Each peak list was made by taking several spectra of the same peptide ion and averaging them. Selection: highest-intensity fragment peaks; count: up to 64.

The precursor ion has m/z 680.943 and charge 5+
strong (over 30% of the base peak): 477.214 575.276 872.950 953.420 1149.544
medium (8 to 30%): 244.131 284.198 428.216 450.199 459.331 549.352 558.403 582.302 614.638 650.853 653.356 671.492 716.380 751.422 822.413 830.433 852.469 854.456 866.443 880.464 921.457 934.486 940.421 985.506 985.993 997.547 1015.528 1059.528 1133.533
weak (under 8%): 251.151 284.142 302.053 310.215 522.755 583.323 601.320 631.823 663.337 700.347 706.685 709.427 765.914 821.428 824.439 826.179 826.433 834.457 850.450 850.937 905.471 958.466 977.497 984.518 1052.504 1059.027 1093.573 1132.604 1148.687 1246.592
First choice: LGIVKPWN[+0.9840]STWFAN[+0.9840]TKEFADNLDSDFKVR
Estimated confidence: 85%
Runners-up: LGIVKPWN[+0.9840]STWFANTKEFADN[+0.9840]LDSDFKVR, probability 5%
Modified residues: deamidation on N8 and deamidation on N14
Elemental formula: C157H230N38O47
Share of listed intensity explained: 16%
Taxon: Escherichia coli
Stretches of unproven order: L1-I3, V4-N8, S9-W11, A13-D20, N21-L22, S24-D25, F26-R29
Annotated peaks, assuming the first: 251.151 is y6 3+ | 284.198 is b3 | 549.352 is y4 | 631.823 is y11-NH3 2+ | 706.685 is y18 3+ | 751.422 is y6 | 850.450 is b15-H2O 2+ | 850.937 is b15-NH3 2+ | 866.443 is y7 | 977.497 is y17-NH3 2+ | 985.993 is y17 2+ | 1059.528 is y18 2+ | 1093.573 is y9 | 1246.592 is y21 2+

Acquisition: Origin (species): Escherichia coli. MS2 fragmentation method: HCD.